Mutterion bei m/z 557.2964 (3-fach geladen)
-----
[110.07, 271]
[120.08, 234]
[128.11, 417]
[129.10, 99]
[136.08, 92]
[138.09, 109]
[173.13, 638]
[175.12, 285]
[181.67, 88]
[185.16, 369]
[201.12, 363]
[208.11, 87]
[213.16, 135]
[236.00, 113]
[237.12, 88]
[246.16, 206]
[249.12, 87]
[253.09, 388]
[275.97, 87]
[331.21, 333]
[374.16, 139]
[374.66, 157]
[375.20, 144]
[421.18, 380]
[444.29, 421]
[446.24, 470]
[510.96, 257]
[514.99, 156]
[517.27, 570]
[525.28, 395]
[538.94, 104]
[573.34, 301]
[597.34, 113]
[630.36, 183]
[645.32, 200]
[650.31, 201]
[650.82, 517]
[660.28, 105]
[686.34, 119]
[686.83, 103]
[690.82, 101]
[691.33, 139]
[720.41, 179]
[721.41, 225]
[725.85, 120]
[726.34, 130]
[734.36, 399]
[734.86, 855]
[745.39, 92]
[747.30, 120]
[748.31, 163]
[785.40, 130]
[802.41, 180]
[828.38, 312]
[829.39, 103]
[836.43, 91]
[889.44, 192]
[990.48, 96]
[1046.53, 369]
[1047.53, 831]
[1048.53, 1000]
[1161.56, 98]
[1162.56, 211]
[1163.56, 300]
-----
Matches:
#1 LVPAPTTTSGDLAAEAR (99%)
Mods: none
Elemental formula: C71H120N20O26
Theoretical neutral mass: 1668.8683 Da
Mass error: -0.5 ppm
Bonds covered: 11 of 16
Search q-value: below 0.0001
Protein: Phenolphthiocerol/phthiocerol polyketide synthase subunit C (ppsC, P96202)
Residues: 1427-1443
Order not fixed by the main ion series: L1-V2, P3-A4, P5-T7, G10-D11
Fragment ions:
ion	m/z
y5	517.27
y4	446.24
a2	185.16
y1	175.12
y2	246.16
y13++	645.32
y9	889.44
y6	630.36
y8	802.41
y3	375.20
b2	213.16
y10	990.48

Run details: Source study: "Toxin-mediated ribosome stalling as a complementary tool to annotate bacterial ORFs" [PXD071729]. The sample originates from Mycobacterium tuberculosis H37Rv. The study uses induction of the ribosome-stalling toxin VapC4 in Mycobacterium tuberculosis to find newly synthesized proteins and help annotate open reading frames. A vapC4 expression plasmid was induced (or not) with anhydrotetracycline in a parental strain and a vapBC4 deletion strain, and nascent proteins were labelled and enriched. The proteins were cleaved with trypsin. What were the spectra measured on? Orbitrap Eclipse.